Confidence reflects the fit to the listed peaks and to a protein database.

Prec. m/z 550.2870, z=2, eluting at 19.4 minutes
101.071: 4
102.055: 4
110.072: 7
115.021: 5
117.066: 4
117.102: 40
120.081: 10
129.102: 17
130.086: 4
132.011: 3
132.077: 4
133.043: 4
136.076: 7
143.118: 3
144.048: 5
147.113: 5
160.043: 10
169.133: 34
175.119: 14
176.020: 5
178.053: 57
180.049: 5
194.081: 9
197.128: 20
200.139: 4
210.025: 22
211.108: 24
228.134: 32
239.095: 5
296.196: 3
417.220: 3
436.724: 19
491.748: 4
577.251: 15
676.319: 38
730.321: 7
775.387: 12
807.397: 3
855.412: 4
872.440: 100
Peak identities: y1 +R = 175.119, y3 +NQ = 417.220, y4 +C[Carbamidomethyl] = 577.251, y5 +V = 676.319, y6 +V = 775.387, y7 +P = 872.440, y7^2+ = 436.724, b2 +VQ = 228.134, y7-NH3 = 855.412, b2-NH3 = 211.108, a2 = 200.139, internal-PV-CO = 169.133, internal-PV = 197.128, internal-PVV = 296.196, imm. Q = 101.071, imm. C(cam) = 133.043
First choice: VQPVVC[Carbamidomethyl]NQR - 0.99
Elemental formula: C45H78N16O14S
Theoretical neutral mass: 1098.5604 Da
Precursor mass error: -0.9 ppm
Bonds covered: 6 of 8
Precursor neutral mass: 1098.559 Da
Order not shown by the fragments: V1-Q2, N7-Q8

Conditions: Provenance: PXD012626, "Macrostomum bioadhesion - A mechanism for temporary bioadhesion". Sample source (organism): Macrostomum lignano. Experimental condition: strain: DV1; material: adhesive footprints. Protease used: trypsin. Instrument: Q Exactive, HCD.